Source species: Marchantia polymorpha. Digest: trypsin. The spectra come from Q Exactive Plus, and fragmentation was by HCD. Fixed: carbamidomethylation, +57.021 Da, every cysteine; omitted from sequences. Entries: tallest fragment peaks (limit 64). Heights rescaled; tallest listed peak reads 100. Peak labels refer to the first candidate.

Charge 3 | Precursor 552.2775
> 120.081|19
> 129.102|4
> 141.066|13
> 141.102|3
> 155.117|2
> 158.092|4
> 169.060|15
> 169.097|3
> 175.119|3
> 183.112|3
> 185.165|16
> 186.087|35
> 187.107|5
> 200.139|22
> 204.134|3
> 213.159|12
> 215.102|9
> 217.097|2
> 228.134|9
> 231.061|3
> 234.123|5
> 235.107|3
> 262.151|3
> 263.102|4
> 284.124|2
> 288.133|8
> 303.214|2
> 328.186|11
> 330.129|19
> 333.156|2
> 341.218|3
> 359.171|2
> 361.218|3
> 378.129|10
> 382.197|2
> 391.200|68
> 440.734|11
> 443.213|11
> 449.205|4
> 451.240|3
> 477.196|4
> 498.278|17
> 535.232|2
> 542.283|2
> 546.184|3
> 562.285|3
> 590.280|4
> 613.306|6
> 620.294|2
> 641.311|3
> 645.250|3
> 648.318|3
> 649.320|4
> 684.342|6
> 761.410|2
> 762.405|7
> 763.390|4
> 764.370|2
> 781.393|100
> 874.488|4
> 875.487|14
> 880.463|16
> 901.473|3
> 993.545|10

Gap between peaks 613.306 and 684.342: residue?
The difference is 71.036, which corresponds to alanine (A), residue mass 71.037.

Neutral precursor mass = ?
1653.811 Da, where the mass equals 3 times (m/z − 1.00728).

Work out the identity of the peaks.
175.119 (y1); 262.151 (y2); 361.218 (y3); 498.278 (y4); 613.306 (y5); 684.342 (y6); 781.393 (y7); 391.200 (y7^2); 880.463 (y8); 440.734 (y8^2); 993.545 (y9); 186.087 (b2); 333.156 (b3); 763.390 (y7-H2O); 764.370 (y7-NH3); 382.197 (y7-H2O^2); 169.060 (b2-NH3); 546.184 (b5-NH3); 645.250 (b6-NH3); 158.092 (a2); 141.102 (internal PA-CO); 169.097 (internal PA); 185.165 (internal VL-CO); 187.107 (internal VS); 213.159 (internal VL); 215.102 (internal DV); 231.061 (internal DD); 235.107 (internal FD-CO); 263.102 (internal FD); 284.124 (internal PAD); 328.186 (internal DVL); 330.129 (internal DDV); 378.129 (internal FDD); 443.213 (internal DDVL); 477.196 (internal FDDV); 120.081 (immonium F)

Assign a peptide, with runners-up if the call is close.
ANFDDVLVPADHVSR
Estimated confidence: firm, 99%

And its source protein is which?
phenylalanine--tRNA ligase (AXG93_4102s1080, A0A176VW54), residues 160 to 174.

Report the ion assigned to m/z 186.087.
The peak at m/z 186.087 is the ion b2, which here means the first 2 residues (AN), charge 1+.

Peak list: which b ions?
b2 and b3.